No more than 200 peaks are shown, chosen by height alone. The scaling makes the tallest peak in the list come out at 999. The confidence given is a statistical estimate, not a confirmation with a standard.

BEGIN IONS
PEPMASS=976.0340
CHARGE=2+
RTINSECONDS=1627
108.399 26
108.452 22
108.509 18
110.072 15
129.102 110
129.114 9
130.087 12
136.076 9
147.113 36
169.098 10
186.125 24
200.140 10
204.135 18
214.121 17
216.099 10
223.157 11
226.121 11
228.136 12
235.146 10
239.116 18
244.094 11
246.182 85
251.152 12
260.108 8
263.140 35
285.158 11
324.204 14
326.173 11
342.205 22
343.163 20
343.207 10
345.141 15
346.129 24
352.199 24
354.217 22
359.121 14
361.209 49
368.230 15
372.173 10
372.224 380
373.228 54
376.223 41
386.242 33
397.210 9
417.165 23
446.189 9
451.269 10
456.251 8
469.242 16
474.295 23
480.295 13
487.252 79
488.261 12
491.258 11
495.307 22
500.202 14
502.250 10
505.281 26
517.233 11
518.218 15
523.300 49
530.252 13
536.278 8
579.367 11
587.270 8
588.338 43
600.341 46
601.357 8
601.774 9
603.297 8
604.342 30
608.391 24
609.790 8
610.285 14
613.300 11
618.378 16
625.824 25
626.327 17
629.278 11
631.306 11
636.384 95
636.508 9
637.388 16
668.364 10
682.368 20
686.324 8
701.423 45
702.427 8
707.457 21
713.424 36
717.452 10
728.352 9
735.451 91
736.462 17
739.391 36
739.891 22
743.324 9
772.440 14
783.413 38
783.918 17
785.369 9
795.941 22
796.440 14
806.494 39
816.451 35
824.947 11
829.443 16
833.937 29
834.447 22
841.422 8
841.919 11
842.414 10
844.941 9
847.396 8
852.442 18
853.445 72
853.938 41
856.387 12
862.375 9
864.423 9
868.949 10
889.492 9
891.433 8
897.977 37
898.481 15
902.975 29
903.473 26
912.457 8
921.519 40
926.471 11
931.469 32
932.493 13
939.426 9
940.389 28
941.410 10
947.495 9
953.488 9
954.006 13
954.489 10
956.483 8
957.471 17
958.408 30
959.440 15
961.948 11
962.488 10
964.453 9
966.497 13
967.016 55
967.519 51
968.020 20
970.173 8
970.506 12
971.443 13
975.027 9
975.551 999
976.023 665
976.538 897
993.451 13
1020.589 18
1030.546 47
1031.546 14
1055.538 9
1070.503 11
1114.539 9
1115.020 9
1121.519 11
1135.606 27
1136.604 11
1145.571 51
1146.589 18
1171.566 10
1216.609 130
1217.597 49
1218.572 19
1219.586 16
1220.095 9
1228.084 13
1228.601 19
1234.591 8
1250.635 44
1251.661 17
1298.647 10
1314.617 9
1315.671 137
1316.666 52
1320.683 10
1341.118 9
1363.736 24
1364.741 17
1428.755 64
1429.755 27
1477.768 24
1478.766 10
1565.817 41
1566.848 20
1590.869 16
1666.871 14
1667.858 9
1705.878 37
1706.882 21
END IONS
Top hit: GVKTHLVADVDDINIDVK
ID confidence: 0.99
Could also be: n/a
Formula: C85H143N23O29; Calculated monoisotopic mass: 1950.0422 Da; Share of listed intensity explained: 35%; Bond coverage: 16 of 17; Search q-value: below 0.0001; Protein: Phosphoribosylaminoimidazole-succinocarboxamide synthase (purC, B2UP00); Taxon: Akkermansia muciniphila; Precursor neutral mass: 1950.053 Da; Order not shown by the fragments: G1-V2
Annotated peaks:
* 110.07 = Imm-H
* 129.10 = a2
* 130.09 = y1-NH3
* 147.11 = y1
* 200.14 = int. IN-CO
* 223.16 = int. HL-CO
* 228.14 = int. IN
* 239.12 = int. TH
* 246.18 = y2
* 251.15 = int. HL
* 343.16 = int. DIN
* 352.20 = int. THL
* 361.21 = y3
* 368.23 = b4-H2O
* 386.24 = b4
* 451.27 = int. THLV
* 474.30 = y4
* 480.30 = int. KTHL
* 495.31 = a5
* 505.28 = b5-H2O
* 523.30 = b5
* 588.34 = y5
* 608.39 = a6
* 618.38 = b6-H2O
* 625.82 = b12++
* 626.33 = b12++ isotope
* 636.38 = b6
* 637.39 = b6 isotope
* 682.37 = b13++
* 701.42 = y6
* 702.43 = y6 isotope
* 707.46 = a7
* 717.45 = b7-H2O
* 735.45 = b7
* 739.39 = b14++
* 739.89 = b14++ isotope
* 783.41 = y14++
* 783.92 = y14++ isotope
* 795.94 = b15++
* 796.44 = b15++ isotope
* 806.49 = b8
* 816.45 = y7
* 833.94 = y15++
* 834.45 = y15++ isotope
* 844.94 = b16-NH3++
* 853.45 = b16++
* 897.98 = y16++
* 898.48 = y16++ isotope
* 902.98 = b17++
* 903.47 = b17++ isotope
* 921.52 = b9
* 931.47 = y8
* 967.02 = parent-H2O++
* 967.52 = parent-H2O++ isotope
* 968.02 = parent-H2O++ 2nd isotope
* 1020.59 = b10
* 1030.55 = y9
* 1031.55 = y9 isotope
* 1135.61 = b11
* 1136.60 = b11 isotope
* 1145.57 = y10
* 1216.61 = y11
* 1250.64 = b12
* 1298.65 = y12-NH3
* 1315.67 = y12
* 1316.67 = y12 isotope
* 1363.74 = b13
* 1364.74 = b13 isotope
* 1428.76 = y13
* 1429.76 = y13 isotope
* 1477.77 = b14
* 1478.77 = b14 isotope
* 1565.82 = y14
* 1590.87 = b15
* 1666.87 = y15
* 1705.88 = b16
* 1706.88 = b16 isotope

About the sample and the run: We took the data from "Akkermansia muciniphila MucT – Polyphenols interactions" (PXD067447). Organism(s): Akkermansia muciniphila ATCC BAA-835. Sample conditions: strain: MucT (ATCC BAA-835); material: cells; medium: basal medium; treatment: vehicle control; time: 21 h. Proteolysis: trypsin. How were the spectra acquired? On Orbitrap Exploris 480, using HCD.